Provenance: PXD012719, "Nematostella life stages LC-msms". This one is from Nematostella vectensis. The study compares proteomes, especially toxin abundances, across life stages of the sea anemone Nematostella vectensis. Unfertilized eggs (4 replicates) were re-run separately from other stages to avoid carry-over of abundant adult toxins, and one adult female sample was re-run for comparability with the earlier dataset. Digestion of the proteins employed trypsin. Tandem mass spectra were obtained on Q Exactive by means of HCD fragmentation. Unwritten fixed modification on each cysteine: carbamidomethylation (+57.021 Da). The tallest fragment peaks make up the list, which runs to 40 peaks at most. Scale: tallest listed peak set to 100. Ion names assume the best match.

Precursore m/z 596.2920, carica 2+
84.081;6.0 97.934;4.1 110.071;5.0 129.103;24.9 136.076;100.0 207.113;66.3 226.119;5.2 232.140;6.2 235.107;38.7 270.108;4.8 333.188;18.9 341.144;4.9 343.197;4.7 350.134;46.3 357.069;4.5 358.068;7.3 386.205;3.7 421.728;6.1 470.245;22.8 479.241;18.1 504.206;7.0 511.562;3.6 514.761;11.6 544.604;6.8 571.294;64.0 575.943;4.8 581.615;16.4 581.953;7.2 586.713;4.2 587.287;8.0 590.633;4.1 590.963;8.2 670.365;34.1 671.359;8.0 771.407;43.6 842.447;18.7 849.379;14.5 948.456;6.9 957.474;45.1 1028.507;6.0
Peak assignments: 110.071: imm H | 136.076: imm Y | 207.113: a2 | 232.140: y2 | 235.107: b2 | 333.188: y3 | 350.134: b3 | 386.205: y7^2 | 421.728: y8^2 | 470.245: y4 | 479.241: y9^2 | 504.206: b5-H2O | 514.761: y10^2 | 571.294: y5 | 587.287: p-H2O^2 | 670.365: y6 | 771.407: y7 | 842.447: y8 | 957.474: y9 | 1028.507: y10
Proposed sequence: YADATVTHTGR (confidence 99%)
Formula: C50H78N16O18
Error: +1.2 ppm
Bond coverage: 9 of 10
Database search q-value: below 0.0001